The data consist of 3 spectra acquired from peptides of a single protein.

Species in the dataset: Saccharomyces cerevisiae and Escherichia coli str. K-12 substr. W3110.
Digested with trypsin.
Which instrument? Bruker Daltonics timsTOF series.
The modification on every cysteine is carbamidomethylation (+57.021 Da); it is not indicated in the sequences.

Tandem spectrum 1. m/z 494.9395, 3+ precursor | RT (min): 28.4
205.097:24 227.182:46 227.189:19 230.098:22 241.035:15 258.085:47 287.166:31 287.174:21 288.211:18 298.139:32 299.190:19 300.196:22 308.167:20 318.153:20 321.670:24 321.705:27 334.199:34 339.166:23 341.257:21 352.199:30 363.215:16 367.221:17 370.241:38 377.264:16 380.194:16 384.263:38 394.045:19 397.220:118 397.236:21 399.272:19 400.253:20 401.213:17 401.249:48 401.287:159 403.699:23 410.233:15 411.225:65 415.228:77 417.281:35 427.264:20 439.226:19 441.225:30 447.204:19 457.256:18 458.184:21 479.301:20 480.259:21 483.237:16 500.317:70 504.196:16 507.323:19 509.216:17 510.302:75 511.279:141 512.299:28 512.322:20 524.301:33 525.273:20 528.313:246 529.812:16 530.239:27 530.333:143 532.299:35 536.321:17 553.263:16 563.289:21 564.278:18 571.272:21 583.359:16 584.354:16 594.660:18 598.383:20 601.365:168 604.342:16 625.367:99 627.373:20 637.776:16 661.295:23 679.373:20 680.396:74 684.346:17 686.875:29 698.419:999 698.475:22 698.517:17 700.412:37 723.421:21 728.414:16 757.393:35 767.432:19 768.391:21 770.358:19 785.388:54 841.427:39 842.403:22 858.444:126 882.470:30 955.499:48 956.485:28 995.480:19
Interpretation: TGKQLPCPAELLR [99%]
Annotated peaks:
y6	698.42
b5	528.31
y5	601.37
y3	401.29
y4	530.33
b5-NH3	511.28
y7	858.44
b4-H2O	397.22
b6	625.37
b4	415.23
b5-H2O	510.30
a5	500.32
int PAEL	411.23
b7	785.39
y8	955.50
y7-NH3	841.43
y3-NH3	384.26
int PAE	298.14
b3	287.17
int GKQL	427.26
y4-H2O	512.32
y5-H2O	583.36

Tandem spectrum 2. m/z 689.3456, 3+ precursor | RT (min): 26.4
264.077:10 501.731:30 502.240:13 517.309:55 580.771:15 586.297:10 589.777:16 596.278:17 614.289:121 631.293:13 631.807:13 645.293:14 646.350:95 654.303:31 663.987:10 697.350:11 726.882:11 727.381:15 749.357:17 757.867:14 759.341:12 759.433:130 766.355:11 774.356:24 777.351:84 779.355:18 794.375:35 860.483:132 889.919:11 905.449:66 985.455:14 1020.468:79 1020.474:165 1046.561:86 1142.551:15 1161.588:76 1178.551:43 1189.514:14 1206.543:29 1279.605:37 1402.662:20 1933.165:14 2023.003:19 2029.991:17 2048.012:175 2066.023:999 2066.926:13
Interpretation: QREAEYKDWTIEQITR [99%]
Annotated peaks:
precursor	2066.02
b8	1020.47
y7	860.48
y6	759.43
b5	614.29
y5	646.35
y8	1046.56
b6	777.35
y9	1161.59
b7	905.45
y4	517.31
a9	1178.55
b10++	654.30
b8-H2O++	501.73
b9	1206.54
b11-H2O	1402.66
a6	749.36
b5-H2O	596.28
y11++ M+1	727.38
b10-H2O++	645.29
b6-H2O	759.34
y11++	726.88
b12-H2O++	766.36
a5	586.30

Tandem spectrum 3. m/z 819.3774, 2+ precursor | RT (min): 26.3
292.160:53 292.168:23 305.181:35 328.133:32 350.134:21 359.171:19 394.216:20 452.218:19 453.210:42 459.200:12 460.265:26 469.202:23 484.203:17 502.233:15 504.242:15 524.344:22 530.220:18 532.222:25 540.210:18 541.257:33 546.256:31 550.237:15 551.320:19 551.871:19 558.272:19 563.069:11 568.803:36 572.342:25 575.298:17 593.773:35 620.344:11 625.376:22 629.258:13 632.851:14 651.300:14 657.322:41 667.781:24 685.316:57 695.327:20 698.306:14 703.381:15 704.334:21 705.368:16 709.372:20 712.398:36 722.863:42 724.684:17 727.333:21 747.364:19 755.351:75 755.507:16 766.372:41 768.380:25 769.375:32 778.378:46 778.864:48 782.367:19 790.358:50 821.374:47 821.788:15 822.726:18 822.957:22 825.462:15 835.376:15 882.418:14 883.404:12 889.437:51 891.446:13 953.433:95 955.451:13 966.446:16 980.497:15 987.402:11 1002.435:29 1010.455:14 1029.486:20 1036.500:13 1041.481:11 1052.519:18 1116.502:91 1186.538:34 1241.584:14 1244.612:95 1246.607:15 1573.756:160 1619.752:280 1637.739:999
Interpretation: ETYKYADMLAM(ox)SAK [95%]
Annotated peaks:
y9	953.43
y11	1244.61
y10	1116.50
b5	685.32
y9-CH4SO	889.44
a5	657.32
y3	305.18
b10++	593.77
b10	1186.54
b8	1002.44
y6-CH4SO	572.34
y12++	704.33
y12-H2O++	695.33
y4	452.22
y10-NH3++	550.24
b4-H2O	504.24
y7-CH4SO	703.38
y8	882.42

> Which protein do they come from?
Tryptophanase (tnaA, Q8XB34, Escherichia coli).

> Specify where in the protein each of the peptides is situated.
QREAEYKDWTIEQITR (240-255), ETYKYADMLAMSAK (256-269), TGKQLPCPAELLR (407-419).

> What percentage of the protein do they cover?
43 out of 471 residues (9%).